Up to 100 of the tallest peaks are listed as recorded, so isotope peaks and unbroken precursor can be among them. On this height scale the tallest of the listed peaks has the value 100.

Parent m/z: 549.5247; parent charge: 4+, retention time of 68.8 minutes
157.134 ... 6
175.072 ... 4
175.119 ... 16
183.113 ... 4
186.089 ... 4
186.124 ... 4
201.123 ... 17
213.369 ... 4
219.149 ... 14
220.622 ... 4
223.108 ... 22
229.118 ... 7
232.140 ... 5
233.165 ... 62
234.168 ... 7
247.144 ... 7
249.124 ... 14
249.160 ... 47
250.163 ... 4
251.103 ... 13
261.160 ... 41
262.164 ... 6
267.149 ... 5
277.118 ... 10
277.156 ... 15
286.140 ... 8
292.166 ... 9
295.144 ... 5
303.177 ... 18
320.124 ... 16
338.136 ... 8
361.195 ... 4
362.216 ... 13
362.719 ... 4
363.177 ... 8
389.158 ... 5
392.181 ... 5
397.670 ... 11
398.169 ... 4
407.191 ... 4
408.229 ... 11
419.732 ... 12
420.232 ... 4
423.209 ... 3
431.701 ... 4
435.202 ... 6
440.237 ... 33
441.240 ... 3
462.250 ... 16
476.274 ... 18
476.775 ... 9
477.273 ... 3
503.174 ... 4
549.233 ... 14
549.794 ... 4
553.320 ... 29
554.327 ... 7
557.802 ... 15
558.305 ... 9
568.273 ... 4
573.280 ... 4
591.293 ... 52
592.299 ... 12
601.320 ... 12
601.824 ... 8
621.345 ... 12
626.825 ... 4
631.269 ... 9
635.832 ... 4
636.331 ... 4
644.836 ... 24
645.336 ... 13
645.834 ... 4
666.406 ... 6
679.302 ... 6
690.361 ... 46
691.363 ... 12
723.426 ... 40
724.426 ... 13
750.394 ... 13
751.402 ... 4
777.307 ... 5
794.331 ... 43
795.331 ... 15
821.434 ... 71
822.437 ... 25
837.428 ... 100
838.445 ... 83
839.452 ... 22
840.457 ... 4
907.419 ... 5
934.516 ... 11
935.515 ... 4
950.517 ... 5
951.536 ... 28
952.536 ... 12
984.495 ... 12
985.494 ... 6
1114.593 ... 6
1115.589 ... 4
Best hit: YKDSGQDLSSYLDGLLHQR
Certainty: 0.99
Close rivals: nothing close
Mods: none
Molecular formula: C95H147N27O33
Calculated monoisotopic mass: 2194.0655 Da
Intensity explained: 61%
Order taken from the database: Y1-K2, S4-Q6
Peaks accounted for: [(175.072, "internal SS"), (175.119, "y1+"), (183.113, "internal LS-H2O"), (186.089, "internal GQ"), (201.123, "internal LS"), (220.622, "y3++"), (223.108, "internal SY-CO"), (229.118, "internal DL"), (249.160, "internal YL-CO"), (250.163, "internal YL-CO iso1"), (251.103, "internal SY"), (277.156, "internal YL"), (286.140, "internal LDG"), (292.166, "b2+"), (303.177, "y2+"), (320.124, "internal SSY-H2O"), (338.136, "internal SSY"), (362.216, "y6++"), (362.719, "y6++ iso1"), (389.158, "b7-NH3++"), (392.181, "internal YLD"), (397.670, "b7++"), (398.169, "b7++ iso1"), (407.191, "b3+"), (419.732, "y7++"), (420.232, "y7++ iso1"), (423.209, "y3-NH3+"), (440.237, "y3+"), (441.240, "y3+ iso1"), (476.274, "y8++"), (476.775, "y8++ iso1"), (477.273, "y8++ iso2"), (553.320, "y4+"), (554.327, "y4+ iso1"), (557.802, "y9++"), (558.305, "y9++ iso1"), (601.320, "y10++"), (601.824, "y10++ iso1"), (635.832, "y11-H2O++"), (636.331, "y11-H2O++ iso1"), (644.836, "y11++"), (645.336, "y11++ iso1"), (645.834, "y11++ iso2"), (666.406, "y5+"), (679.302, "b6+"), (723.426, "y6+"), (724.426, "y6+ iso1"), (777.307, "b7-NH3+"), (794.331, "b7+"), (795.331, "b7+ iso1"), (821.434, "y7-NH3+"), (822.437, "y7-NH3+ iso1"), (838.445, "y7+"), (839.452, "y7+ iso1"), (840.457, "y7+ iso2"), (907.419, "b8+"), (934.516, "y8-NH3+"), (935.515, "y8-NH3+ iso1"), (951.536, "y8+"), (952.536, "y8+ iso1"), (1114.593, "y9+"), (1115.589, "y9+ iso1")]
Further peaks fit a co-eluting peptide: LFFVEVMGR, charge 2, m/z 549.29; its peaks: y2+ 232.140, b2+ 261.160, b3+ 408.229, y4+ 462.250, y5+ 591.293, y6+ 690.361, y7+ 837.428, y8+ 984.495

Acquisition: Organism: Maribacter sp. MAR_2009_72. The sample: strain: MAR_2009_72 (DSM 29384); material: cells; medium: HaHa_100V with 0.3 g/L casamino acids; treatment: galactose; dose: 2 g/L; time: harvest at OD600 0.25. The protein sample was treated with trypsin for digestion. Peptides were fragmented with HCD and the spectra were recorded on Q Exactive HF.